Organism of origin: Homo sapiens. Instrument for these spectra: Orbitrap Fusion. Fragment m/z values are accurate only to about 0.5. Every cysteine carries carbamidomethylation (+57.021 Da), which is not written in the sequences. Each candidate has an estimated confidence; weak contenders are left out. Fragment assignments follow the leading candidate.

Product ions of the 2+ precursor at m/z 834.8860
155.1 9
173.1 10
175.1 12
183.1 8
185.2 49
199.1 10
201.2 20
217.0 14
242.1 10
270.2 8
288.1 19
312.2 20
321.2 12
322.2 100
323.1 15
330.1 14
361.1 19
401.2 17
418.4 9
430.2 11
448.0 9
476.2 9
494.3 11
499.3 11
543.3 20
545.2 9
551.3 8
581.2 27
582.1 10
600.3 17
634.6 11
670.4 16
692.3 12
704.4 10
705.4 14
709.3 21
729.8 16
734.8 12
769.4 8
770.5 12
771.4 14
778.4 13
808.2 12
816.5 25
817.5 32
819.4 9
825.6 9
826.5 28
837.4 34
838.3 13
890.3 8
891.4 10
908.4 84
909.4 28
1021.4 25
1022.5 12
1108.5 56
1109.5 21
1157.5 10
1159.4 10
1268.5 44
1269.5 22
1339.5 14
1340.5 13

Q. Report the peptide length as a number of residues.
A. 15 residues in total.

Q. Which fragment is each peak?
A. 185.2 is y1, 322.2 is y2, 494.3 is y4, 581.2 is y5, 709.3 is y6, 837.4 is y7, 908.4 is y8, 1021.4 is y9, 1108.5 is y10, 1268.5 is y11, 1339.5 is y12, 670.4 is y12^2, 734.8 is y13^2, 778.4 is y14^2, 201.2 is b2, 330.1 is b3, 401.2 is b4, 476.2 is y4-18, 692.3 is y6-17, 819.4 is y7-18, 891.4 is y8-17, 183.1 is b2-18, 312.2 is b3-18, 1157.5 is b11-18, 173.1 is a2, 582.1 is y5 isotope, 838.3 is y7 isotope, 909.4 is y8 isotope, 1022.5 is y9 isotope, 1109.5 is y10 isotope, 1269.5 is y11 isotope, 1340.5 is y12 isotope

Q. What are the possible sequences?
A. ISEACSLAQQSGDHR[+10.0083]
Posterior probability: 99%

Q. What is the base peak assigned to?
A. m/z 322.2 = y2; the last 2 residues (HR), charge 1+.

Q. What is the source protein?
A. Nuclear pore complex protein Nup98-Nup96 (NUP98, P52948), residues 1343 to 1357.

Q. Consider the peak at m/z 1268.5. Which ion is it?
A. The m/z 1268.5 peak is y11, meaning the last 11 residues (CSLAQQSGDHR), charge 1+.